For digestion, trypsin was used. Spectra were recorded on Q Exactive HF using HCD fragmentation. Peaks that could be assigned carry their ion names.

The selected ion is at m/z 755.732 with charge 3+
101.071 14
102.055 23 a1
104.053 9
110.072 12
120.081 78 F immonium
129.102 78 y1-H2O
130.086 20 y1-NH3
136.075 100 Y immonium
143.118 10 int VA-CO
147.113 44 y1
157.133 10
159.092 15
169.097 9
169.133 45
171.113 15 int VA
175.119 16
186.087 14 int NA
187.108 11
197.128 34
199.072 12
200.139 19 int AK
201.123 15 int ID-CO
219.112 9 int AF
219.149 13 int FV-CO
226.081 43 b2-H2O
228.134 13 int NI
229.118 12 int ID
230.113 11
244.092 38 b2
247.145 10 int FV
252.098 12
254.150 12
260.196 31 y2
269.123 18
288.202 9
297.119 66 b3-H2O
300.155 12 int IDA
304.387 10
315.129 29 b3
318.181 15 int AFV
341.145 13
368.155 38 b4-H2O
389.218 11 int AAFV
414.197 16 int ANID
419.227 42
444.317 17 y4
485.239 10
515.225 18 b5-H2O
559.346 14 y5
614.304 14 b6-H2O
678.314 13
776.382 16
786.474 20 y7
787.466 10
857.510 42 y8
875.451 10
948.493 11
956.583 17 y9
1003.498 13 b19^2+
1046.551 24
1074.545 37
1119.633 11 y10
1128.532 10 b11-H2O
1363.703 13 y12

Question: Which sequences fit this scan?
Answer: ENAAFVAAKDEYVANIDAILK (high, 99%)

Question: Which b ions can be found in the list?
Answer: b2, b3 and b19.

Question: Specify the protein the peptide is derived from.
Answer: Uncharacterized protein (PCOR1329_LOCUS66433, A0ABN9WDR3, Prorocentrum cordatum), residues 123 to 143.

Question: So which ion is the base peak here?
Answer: m/z 136.075 is identified as Y immonium, representing the immonium ion of tyrosine.

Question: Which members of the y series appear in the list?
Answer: y1, y2, y4, y5, y7, y8, y9, y10 and y12.